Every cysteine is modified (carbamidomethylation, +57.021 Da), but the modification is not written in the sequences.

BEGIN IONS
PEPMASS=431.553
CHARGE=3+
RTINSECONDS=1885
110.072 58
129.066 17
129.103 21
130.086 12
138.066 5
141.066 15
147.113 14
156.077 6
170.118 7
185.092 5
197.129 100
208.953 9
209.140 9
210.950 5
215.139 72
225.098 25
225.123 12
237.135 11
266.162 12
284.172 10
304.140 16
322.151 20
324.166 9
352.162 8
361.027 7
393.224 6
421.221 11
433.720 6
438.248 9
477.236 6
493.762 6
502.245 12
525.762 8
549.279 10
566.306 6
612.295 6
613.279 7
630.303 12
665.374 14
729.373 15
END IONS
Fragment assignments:
imm(H): 110.07
y1-H2O: 129.10
y1-NH3: 130.09
y1: 147.11
a2: 215.14
b2-H2O: 225.12
y2-H2O: 266.16
y2: 284.17
int(PSH-H2O): 304.14
int(PSH): 322.15
int(SHV): 324.17
int(PSHV): 421.22
y7(2+): 433.72
y4-CH4SO: 438.25
y8(2+): 477.24
y9-CH4SO(2+): 493.76
y4: 502.25
y9(2+): 525.76
int(PSHVQ): 549.28
y5-CH4SO: 566.31
y5-NH3: 613.28
y5: 630.30
y6-CH4SO: 665.37
y6: 729.37
Putative peptide: ELPSHVQAM(+15.99)HK
Confidence: 99%
Mods: oxidation on M9; Share of listed intensity explained: 61%; Protein's organism: Homo sapiens

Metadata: Taxonomy: Homo sapiens. Proteolytic enzyme: trypsin. Frag. method: HCD.